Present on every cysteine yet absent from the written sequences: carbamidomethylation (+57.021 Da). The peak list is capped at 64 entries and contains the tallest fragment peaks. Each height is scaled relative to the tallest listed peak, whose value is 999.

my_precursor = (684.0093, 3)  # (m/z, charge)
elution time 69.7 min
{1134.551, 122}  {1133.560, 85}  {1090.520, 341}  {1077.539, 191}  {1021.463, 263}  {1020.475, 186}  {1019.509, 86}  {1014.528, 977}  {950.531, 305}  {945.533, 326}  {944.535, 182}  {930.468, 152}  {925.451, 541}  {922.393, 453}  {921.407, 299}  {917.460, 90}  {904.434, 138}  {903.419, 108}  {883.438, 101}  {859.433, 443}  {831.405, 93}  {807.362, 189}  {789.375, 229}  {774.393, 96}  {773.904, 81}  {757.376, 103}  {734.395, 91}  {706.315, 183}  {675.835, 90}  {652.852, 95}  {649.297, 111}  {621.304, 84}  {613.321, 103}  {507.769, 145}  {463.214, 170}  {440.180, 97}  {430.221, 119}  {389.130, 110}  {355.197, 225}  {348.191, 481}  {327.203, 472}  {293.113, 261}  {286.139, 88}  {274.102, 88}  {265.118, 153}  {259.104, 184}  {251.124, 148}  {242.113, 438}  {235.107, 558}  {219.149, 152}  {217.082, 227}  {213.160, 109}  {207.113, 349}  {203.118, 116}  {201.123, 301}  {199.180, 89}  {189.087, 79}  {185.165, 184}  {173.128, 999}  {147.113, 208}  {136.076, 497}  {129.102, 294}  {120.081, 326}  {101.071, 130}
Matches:
* TVSTDWTDSNKDAIANALK, probability 60%
Fragment annotation:
| m/z | ion |
|---|---|
| 129.102 | y1-H2O |
| 147.113 | y1 |
| 173.128 | a2 |
| 201.123 | b2 |
| 773.904 | y14++ |
| 831.405 | y15++ |
| 925.451 | y17++ |

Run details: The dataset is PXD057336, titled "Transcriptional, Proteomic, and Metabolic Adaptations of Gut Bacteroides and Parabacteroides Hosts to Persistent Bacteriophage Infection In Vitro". Proteolysis was carried out with trypsin. Instrument and fragmentation method: Orbitrap Exploris 480, HCD.